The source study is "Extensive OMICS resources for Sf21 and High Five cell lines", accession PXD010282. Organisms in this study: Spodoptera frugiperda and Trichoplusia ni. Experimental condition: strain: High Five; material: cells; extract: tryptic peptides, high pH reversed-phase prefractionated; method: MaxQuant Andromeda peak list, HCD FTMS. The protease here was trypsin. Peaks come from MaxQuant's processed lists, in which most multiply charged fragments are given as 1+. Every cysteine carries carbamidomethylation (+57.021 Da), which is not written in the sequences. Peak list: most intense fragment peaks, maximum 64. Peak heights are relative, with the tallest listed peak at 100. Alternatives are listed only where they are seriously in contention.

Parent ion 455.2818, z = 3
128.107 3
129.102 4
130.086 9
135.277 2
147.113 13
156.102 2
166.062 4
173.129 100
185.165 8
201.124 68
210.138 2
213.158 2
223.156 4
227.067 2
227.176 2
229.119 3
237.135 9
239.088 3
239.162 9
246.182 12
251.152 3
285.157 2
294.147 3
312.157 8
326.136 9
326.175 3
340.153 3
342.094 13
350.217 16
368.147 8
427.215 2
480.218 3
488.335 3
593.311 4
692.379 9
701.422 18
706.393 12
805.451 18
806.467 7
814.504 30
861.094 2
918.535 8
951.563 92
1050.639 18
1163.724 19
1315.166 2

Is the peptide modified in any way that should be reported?
No, there is none to report.

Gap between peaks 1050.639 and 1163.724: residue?
The gap is 113.085, which matches leucine or isoleucine (L/I), residue mass 113.084.

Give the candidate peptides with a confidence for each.
SLIVHINDLLVK
Match confidence: 99%

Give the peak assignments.
y1-H2O: 129.102
y1-NH3: 130.086
y1: 147.113
a2: 173.129
IV-CO internal: 185.165
b2: 201.124
IV internal: 213.158
HI-CO internal: 223.156
LI internal: 227.176
DL internal: 229.119
VH internal: 237.135
y2: 246.182
HI internal: 251.152
IVH internal: 350.217
HIND internal: 480.218
y6: 701.422
y7: 814.504
y8: 951.563
y9: 1050.639
y10: 1163.724

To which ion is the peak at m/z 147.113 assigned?
The signal at m/z 147.113 is annotated y1: the last residue (K), charge 1+.

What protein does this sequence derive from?
Heat shock protein 75 kDa, mitochondrial (LOC113508241, A0A7E5X1F1, Trichoplusia ni), residues 679 to 690.

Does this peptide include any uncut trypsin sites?
No site was missed.